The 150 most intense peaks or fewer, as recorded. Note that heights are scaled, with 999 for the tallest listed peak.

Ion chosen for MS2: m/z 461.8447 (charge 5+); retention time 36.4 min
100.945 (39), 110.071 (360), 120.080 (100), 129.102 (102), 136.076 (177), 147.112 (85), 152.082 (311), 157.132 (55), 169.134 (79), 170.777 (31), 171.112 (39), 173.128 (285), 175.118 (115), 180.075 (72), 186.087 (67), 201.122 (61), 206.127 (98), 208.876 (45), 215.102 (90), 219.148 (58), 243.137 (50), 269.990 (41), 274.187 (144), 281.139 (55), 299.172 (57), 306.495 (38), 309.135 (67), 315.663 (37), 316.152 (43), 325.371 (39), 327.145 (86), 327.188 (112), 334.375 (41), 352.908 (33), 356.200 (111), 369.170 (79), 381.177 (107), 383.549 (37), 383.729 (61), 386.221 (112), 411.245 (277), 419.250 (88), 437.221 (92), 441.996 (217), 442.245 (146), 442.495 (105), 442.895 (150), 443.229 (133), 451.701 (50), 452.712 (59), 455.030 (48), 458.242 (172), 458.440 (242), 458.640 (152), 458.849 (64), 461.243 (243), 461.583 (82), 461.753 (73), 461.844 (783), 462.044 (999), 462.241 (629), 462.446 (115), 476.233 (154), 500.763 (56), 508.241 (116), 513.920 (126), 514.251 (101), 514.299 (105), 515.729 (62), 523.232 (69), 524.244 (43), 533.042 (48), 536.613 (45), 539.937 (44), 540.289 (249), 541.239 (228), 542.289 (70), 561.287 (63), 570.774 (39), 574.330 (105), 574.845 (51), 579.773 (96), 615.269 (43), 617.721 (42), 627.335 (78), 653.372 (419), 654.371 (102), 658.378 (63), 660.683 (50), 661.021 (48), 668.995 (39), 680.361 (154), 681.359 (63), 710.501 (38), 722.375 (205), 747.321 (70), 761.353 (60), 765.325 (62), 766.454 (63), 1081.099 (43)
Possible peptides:
1. (ac)-HFVDSHHQKPVNAIIEHVR | 99%
Chemical formula: C103H157N33O28; Share of listed intensity explained: 60%; Backbone bonds with an ion: 15 of 18; Protein match: Staphylococcal nuclease domain-containing protein 1 (SND1, Q7KZF4); Observed mass: 2304.187 Da
Ion assignments:
110.071 H immonium
120.080 F immonium
152.082 a1
175.118 y1
180.075 b1
186.087 internal NA
206.127 y3(2+)
215.102 internal VD
274.187 y2
299.172 internal NAI
309.135 b2-H2O
327.145 b2
327.188 y5(2+)
383.729 y6(2+)
411.245 y3
419.250 y7(2+)
451.701 b7(2+)
458.242 precursor-H2O(5+)
458.440 precursor-NH3(5+)
458.640 precursor-NH3(5+) isotope
461.844 precursor(5+)
462.044 precursor(5+) isotope
462.241 precursor(5+) 2nd isotope
462.446 precursor(5+) 3rd isotope
513.920 b13(3+)
514.251 b13(3+) isotope
514.299 y13(3+)
515.729 b8(2+)
523.232 b4-H2O
540.289 y4
541.239 b4
570.774 b9-H2O(2+)
574.330 y10(2+)
579.773 b9(2+)
627.335 y16(3+)
653.372 y5
654.371 y5 isotope
747.321 b6-H2O
765.325 b6
766.454 y6

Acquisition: Sampled organism(s): Homo sapiens. Enzyme: trypsin. Peptides were fragmented with HCD.